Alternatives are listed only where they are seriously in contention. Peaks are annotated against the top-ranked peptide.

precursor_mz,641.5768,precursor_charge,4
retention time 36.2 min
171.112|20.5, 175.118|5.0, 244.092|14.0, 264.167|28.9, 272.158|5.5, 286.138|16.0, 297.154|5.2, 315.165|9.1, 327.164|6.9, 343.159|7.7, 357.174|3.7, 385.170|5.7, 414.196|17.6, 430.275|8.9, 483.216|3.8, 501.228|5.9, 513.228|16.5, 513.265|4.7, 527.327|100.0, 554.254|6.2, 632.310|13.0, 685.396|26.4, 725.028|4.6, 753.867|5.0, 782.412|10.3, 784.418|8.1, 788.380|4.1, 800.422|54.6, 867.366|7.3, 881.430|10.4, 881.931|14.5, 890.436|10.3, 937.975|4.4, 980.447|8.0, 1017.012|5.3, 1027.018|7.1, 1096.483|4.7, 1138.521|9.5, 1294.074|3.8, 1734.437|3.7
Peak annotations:
- 171.112: b2
- 175.118: y1
- 244.092: internal DAG
- 264.167: y5(2+)
- 272.158: internal SAI
- 286.138: b3
- 315.165: internal AGVS
- 327.164: internal GTPA
- 343.159: internal NLD
- 357.174: b4
- 414.196: b5
- 430.275: y4
- 513.265: b6
- 527.327: y5
- 685.396: y7
- 753.867: y15(2+)
- 782.412: y8-H2O
- 784.418: b9
- 788.380: y16-H2O(2+)
- 800.422: y8
- 881.430: y18-H2O(2+)
- 881.931: y18-H2O(2+) M+1
- 890.436: y18(2+)
- 937.975: y19-H2O(2+)
- 1017.012: y21-H2O(2+)
Top candidate: AVDAGVSAISVSNHGGNNLDGTPAAIR
Reliability: 90%
Precursor mass error: -0.2 ppm; Bond coverage: 12 of 26; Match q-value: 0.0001; Observed mass: 2562.278 Da

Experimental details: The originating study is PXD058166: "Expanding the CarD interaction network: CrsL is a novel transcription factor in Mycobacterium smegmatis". Sample from Mycolicibacterium smegmatis. Proteins were digested with trypsin. Which instrument and fragmentation? Orbitrap Fusion Lumos and HCD.